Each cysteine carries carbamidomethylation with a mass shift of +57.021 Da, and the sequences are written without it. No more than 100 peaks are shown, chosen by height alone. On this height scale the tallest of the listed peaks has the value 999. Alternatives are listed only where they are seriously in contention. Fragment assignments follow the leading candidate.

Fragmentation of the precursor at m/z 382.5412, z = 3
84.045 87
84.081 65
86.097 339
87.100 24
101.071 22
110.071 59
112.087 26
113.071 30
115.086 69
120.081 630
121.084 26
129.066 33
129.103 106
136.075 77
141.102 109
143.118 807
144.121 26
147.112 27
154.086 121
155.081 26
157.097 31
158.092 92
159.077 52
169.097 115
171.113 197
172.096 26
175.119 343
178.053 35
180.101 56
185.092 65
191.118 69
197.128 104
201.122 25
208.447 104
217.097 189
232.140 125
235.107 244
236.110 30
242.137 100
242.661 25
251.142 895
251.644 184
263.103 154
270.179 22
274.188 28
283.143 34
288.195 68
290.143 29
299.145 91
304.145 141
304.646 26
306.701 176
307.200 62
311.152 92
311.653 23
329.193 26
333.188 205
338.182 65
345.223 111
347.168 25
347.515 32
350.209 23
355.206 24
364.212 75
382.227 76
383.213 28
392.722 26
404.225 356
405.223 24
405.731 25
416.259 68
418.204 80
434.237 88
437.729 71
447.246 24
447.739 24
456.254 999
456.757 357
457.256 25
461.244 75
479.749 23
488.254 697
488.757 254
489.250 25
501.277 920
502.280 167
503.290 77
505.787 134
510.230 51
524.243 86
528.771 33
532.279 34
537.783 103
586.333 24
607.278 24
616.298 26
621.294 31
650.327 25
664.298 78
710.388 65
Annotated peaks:
  175.119 y(1) +R
  306.701 y(5)²⁺
  364.212 y(6)²⁺ +D
  437.729 y(7)²⁺ +M[+15.9949]
  488.254 y(8)²⁺ +T
  537.783 y(9)²⁺ +V
  171.113 b(2) +AV
  158.092 y(1)-NH3
  710.388 y(6)-NH3
  355.206 y(6)-H2O²⁺
  405.731 y(7)-CH4SO²⁺
  456.254 y(8)-CH4SO²⁺
  479.749 y(8)-NH3²⁺
  505.787 y(9)-CH4SO²⁺
  143.118 a(2)
  86.097 imm. L/I
  112.087 imm. R-NH3
  87.100 imm. L/I M+1
  144.121 a(2) M+1
  307.200 y(5)²⁺ M+1
  456.757 y(8)-CH4SO²⁺ M+1
  457.256 y(8)-CH4SO²⁺ M+2
  488.757 y(8)²⁺ M+1
Best hit: AVTM[+15.9949]DRPALR - 0.99
Modified residues: oxidation on M4 | Elemental formula: C47H84N16O15S | Theoretical neutral mass: 1144.6023 Da | Cleavages seen: 6 of 9 | Residues the ladder does not order: R6-L9

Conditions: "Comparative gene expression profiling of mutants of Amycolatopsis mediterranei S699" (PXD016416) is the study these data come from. The origin of the sample is Amycolatopsis mediterranei S699. Conditions of this sample: material: cells. Protease used: trypsin. Instrument | Q Exactive.